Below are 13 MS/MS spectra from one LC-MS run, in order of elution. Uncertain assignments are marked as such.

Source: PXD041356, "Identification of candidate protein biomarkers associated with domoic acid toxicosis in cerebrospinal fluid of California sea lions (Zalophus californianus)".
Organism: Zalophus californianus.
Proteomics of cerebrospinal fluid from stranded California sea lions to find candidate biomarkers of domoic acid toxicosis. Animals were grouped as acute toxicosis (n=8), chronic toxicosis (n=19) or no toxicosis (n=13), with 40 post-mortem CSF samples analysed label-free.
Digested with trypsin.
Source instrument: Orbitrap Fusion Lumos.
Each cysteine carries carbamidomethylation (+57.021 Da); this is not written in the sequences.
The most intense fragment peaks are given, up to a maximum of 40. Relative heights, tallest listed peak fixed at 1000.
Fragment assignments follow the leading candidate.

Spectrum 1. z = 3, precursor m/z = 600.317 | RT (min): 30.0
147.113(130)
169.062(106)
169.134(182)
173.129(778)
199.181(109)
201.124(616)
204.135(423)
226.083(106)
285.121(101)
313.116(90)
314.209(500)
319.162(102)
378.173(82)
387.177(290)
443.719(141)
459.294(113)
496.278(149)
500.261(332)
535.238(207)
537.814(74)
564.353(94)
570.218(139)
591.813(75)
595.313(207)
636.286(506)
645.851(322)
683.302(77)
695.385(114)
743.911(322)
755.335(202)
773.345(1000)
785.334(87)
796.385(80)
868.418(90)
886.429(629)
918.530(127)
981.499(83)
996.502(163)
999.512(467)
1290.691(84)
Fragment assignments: nothing assigned
Match: no reliable match
Neutral mass: 1797.929 Da

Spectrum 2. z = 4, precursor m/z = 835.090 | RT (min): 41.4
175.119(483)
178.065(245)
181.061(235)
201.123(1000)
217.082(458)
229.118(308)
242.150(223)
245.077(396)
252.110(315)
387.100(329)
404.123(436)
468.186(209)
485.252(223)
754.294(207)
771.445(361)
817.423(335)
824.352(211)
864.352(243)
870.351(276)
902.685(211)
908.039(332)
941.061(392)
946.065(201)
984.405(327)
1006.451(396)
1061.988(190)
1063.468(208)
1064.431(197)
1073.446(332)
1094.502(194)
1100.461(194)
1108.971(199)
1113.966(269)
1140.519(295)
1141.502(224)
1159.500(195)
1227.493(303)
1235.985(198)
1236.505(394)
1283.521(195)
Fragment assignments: nothing assigned
Match: unidentified
Neutral mass: 3336.331 Da

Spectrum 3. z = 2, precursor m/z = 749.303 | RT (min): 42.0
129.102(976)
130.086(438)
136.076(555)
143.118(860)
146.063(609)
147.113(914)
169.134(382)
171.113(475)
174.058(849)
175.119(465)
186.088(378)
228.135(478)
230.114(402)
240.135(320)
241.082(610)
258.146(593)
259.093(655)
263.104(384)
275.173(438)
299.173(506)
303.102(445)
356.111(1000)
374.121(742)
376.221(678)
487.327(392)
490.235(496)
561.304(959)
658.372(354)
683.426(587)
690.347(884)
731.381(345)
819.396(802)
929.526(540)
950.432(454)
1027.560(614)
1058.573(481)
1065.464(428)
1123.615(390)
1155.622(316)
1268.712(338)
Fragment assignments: nothing assigned
Match: no reliable match
Neutral mass: 1496.591 Da

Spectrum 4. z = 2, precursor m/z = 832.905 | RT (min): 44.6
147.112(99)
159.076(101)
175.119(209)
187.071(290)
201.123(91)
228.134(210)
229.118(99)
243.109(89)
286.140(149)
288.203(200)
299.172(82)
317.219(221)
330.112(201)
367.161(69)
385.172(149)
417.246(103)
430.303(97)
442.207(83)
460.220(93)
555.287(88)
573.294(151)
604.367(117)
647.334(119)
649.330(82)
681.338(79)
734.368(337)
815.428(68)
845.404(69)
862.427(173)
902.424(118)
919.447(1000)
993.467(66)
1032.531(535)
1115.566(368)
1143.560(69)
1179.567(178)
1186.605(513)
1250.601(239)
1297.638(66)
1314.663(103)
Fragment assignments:
a2	159.076
y1	175.119
b2	187.071
b3	286.140
y2	288.203
y3	417.246
Match: EGVELCPGDKYELR - 0.70
Neutral mass: 1663.795 Da

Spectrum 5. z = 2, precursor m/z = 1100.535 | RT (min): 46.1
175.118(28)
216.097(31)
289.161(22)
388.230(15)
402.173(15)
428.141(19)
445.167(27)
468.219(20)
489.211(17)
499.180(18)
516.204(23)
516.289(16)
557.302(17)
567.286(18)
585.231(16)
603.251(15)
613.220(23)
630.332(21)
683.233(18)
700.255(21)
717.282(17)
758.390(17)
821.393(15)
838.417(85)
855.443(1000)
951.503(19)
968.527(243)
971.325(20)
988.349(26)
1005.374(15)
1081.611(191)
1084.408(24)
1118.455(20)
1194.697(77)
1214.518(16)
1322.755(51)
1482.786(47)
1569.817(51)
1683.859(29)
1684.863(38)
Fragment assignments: nothing assigned
Match: none found
Neutral mass: 2199.055 Da
A peptide near this m/z would explain some peaks: NTNDANSCQIIIPQNQVNR, charge 2, m/z 1100.03; its peaks: y1 175.118, b2 216.097, y2 289.161, y3 388.230, b4 445.167, b5 516.204, y4 516.289, y5 630.332, b7 717.282, y6 758.390, y7 855.443, y8 968.527, b9 1005.374, y9 1081.611, b10 1118.455, y10 1194.697, y11 1322.755, y12 1482.786, y13 1569.817, y14 1683.859

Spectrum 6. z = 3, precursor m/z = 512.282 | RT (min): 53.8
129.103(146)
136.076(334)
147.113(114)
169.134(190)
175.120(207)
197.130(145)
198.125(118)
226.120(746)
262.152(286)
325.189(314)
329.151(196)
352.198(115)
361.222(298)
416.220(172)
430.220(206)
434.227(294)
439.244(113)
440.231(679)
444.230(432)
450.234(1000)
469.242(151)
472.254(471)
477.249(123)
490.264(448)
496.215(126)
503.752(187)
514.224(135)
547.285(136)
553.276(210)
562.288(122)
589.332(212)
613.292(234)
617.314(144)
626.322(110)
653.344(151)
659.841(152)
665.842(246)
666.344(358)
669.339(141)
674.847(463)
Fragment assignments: nothing assigned
Match: unidentified
Neutral mass: 1533.824 Da

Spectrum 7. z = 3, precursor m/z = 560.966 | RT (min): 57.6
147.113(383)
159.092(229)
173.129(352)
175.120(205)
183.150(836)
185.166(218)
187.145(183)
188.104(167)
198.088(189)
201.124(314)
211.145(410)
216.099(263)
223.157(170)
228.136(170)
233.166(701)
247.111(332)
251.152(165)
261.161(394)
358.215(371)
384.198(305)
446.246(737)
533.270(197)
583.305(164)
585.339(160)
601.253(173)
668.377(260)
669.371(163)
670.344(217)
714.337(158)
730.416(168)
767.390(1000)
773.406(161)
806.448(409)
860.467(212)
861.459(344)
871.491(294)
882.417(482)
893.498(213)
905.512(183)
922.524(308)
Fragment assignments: nothing assigned
Match: no reliable match
Neutral mass: 1679.876 Da

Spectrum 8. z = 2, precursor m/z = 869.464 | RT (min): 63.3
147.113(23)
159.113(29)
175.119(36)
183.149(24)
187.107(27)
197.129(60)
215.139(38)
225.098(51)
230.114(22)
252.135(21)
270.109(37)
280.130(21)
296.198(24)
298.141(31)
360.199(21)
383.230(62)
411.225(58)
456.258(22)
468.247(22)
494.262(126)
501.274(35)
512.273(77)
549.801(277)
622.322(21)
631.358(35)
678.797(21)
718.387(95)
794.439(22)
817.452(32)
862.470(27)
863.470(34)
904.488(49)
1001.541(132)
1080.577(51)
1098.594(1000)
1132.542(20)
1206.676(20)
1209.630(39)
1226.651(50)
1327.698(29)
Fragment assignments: nothing assigned
Match: unassigned
Neutral mass: 1736.913 Da

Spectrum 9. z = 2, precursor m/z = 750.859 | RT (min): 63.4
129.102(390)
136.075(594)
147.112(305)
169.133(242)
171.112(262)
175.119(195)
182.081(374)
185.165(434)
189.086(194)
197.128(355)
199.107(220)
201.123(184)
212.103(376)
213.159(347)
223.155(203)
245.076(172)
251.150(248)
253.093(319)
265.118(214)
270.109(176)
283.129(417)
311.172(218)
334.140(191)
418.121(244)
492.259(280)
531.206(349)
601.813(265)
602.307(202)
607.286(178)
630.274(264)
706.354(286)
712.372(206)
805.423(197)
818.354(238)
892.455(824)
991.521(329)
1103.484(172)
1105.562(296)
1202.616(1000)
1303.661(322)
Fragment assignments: nothing assigned
Match: no reliable match
Neutral mass: 1499.703 Da

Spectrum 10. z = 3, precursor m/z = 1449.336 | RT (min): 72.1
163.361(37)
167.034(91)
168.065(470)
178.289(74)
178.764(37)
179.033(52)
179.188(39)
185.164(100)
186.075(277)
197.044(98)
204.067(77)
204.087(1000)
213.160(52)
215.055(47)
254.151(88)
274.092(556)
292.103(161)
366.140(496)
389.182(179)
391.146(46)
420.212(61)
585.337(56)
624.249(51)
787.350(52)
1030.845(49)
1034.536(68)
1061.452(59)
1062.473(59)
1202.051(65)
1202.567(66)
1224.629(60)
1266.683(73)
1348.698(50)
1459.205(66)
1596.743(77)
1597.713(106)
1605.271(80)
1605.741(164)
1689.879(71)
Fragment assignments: nothing assigned
Match: unknown
Neutral mass: 4344.986 Da

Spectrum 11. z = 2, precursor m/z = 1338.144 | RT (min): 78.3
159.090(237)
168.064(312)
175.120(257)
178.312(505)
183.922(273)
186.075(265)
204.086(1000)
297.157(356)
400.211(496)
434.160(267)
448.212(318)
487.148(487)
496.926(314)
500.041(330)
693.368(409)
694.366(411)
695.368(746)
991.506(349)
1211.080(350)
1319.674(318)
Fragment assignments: nothing assigned
Match: no peptide assigned
Neutral mass: 2674.273 Da

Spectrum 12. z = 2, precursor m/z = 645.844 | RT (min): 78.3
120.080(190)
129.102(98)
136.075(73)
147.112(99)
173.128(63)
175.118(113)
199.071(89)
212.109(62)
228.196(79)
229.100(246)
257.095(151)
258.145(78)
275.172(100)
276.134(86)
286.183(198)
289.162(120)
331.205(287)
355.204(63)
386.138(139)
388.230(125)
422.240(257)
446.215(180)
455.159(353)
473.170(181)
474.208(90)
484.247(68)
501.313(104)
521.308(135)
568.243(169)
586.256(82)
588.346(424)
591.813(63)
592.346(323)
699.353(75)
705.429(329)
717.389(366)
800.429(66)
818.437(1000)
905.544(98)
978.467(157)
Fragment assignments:
immonium F	120.080
y1-18	129.102
y1	147.112
y2-17	258.145
y2	275.172
y3	422.240
y4	521.308
Match: LAGDNALDVFQK - 0.70
Neutral mass: 1289.673 Da

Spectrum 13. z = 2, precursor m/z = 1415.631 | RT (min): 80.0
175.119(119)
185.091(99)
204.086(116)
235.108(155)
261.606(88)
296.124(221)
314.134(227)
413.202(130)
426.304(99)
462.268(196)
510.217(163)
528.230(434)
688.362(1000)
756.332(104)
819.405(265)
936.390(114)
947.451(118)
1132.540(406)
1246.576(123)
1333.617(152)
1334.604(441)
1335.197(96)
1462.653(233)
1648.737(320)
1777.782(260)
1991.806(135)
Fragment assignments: nothing assigned
Match: no confident match
Neutral mass: 2829.247 Da